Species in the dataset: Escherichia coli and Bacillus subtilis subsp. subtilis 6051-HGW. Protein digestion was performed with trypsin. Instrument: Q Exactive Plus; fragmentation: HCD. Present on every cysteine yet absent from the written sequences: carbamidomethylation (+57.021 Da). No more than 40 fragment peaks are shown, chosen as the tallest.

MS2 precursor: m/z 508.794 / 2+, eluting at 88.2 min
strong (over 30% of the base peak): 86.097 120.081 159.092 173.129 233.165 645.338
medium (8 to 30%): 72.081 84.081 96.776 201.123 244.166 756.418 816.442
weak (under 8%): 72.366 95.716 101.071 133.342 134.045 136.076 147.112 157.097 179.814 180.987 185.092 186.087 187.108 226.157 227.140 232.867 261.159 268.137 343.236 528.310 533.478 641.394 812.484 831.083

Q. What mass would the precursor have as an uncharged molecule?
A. First m/z − 1.00728, then × 2: 1015.573 Da.

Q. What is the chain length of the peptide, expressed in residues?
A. 9 residues in total.

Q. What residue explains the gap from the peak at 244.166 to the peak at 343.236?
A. The observed gap, 99.070, agrees with the residue mass of valine (V), 99.068.

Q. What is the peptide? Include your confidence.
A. LFDLGQVPK
Certainty: confident

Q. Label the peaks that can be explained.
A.
86.097  Imm-L/I
233.165  a2
120.081  Imm-F
244.166  y2
72.081  Imm-V
756.418  y7
84.081  Imm-K-NH3
528.310  y5
261.159  b2
641.394  y6
147.112  y1
343.236  y3
227.140  y2-NH3
101.071  Imm-Q
186.087  int GQ